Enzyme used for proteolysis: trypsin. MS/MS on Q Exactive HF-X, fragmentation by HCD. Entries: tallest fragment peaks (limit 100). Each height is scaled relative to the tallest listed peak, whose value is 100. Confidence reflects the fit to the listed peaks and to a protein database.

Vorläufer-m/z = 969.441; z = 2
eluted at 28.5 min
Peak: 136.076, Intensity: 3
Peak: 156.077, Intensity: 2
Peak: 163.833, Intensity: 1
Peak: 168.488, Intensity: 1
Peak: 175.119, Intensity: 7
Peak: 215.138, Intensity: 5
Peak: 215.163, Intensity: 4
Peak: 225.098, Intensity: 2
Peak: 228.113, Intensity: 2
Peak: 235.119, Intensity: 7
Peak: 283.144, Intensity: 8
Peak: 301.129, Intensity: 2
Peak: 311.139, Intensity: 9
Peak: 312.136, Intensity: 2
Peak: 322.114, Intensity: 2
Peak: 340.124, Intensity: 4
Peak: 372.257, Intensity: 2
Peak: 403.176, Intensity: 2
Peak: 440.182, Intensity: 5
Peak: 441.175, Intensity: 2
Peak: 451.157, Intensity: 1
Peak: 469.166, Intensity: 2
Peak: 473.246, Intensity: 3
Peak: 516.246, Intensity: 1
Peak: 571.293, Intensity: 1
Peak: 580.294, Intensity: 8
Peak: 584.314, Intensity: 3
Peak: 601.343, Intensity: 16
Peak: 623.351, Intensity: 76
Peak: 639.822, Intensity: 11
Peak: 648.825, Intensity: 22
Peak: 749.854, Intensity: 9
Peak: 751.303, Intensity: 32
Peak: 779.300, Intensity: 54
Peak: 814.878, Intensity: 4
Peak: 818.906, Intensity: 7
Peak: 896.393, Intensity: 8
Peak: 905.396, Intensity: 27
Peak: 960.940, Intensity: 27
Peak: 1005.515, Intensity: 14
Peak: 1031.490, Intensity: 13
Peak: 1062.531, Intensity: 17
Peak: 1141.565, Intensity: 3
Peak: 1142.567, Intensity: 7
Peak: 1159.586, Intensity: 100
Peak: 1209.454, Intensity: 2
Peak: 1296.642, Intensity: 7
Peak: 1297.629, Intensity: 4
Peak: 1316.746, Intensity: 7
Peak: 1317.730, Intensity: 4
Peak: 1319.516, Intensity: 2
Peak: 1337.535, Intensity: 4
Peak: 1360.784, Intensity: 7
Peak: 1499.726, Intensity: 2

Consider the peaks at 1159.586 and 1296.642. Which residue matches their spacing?
The step is 137.056; histidine (H) has residue mass 137.059 and matches it.

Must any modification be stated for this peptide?
No, nothing to report.

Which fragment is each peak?
y_5: 601.343
y_9: 1005.515
y_10: 1062.531
y_11: 1159.586
y_11^2+: 580.294
y_12: 1296.642
y_12^2+: 648.825
y_14^2+: 749.854
b_2: 311.139
b_3: 440.182
b_6: 779.300
b_12: 1337.535
b_16^2+: 896.393
y_5-NH3: 584.314
y_11-H2O: 1141.565
y_11-NH3: 1142.567
y_11-H2O^2+: 571.293
y_12-H2O^2+: 639.822
a_2: 283.144
a_6: 751.303
precursor-NH3^2+: 960.940
HP internal: 235.119
SDH-H2O internal: 322.114
SDH internal: 340.124
ESDH internal: 469.166
imm. Y: 136.076

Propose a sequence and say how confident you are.
1) YFESDHPGPGSYPSNRK	0.99

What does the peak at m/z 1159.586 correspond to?
m/z 1159.586 is y_11: the last 11 residues (PGPGSYPSNRK), charge 1+.

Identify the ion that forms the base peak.
The signal at m/z 1159.586 is annotated y_11: the last 11 residues (PGPGSYPSNRK), charge 1+.

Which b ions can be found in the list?
b2, b3, b6, b12 and b16.

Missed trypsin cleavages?
Missed cleavage count: 1; located after R16.